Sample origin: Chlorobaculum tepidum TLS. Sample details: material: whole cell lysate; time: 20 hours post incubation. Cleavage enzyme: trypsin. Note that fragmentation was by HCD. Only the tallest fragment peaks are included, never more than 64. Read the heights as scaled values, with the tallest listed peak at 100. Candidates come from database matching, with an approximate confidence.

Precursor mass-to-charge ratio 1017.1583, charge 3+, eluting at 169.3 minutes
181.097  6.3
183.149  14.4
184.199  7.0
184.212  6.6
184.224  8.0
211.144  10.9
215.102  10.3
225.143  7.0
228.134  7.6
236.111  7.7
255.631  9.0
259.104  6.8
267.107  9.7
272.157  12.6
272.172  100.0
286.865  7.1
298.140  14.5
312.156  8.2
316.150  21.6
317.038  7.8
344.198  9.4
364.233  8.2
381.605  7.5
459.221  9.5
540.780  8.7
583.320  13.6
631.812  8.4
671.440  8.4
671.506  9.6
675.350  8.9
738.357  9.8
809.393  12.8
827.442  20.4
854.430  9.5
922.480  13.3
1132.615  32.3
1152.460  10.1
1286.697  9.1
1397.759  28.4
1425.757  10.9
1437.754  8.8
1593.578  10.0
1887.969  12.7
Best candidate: VDTVYEQM(+15.99)VFAEATVAM(+15.99)PLIAGYAYHK, 60%
Observed mass: 3048.453 Da
Fragment ions:
181.097  6.3 <none>
183.149  14.4 <none>
184.199  7.0 <none>
184.212  6.6 <none>
184.224  8.0 <none>
211.144  10.9 <none>
215.102  10.3 <b(2)+>
225.143  7.0 <none>
228.134  7.6 <none>
236.111  7.7 <none>
255.631  9.0 <none>
259.104  6.8 <none>
267.107  9.7 <none>
272.157  12.6 <none>
272.172  100.0 <none>
286.865  7.1 <none>
298.140  14.5 <b(3)-H2O+>
312.156  8.2 <none>
316.150  21.6 <b(3)+>
317.038  7.8 <none>
344.198  9.4 <none>
364.233  8.2 <none>
381.605  7.5 <none>
459.221  9.5 <none>
540.780  8.7 <none>
583.320  13.6 <none>
631.812  8.4 <y(11)-NH3++>
671.440  8.4 <none>
671.506  9.6 <none>
675.350  8.9 <none>
738.357  9.8 <y(6)+>
809.393  12.8 <y(7)+>
827.442  20.4 <none>
854.430  9.5 <none>
922.480  13.3 <y(8)+>
1132.615  32.3 <y(10)+>
1152.460  10.1 <none>
1286.697  9.1 <y(12)-CH4SO+>
1397.759  28.4 <none>
1425.757  10.9 <none>
1437.754  8.8 <none>
1593.578  10.0 <none>
1887.969  12.7 <none>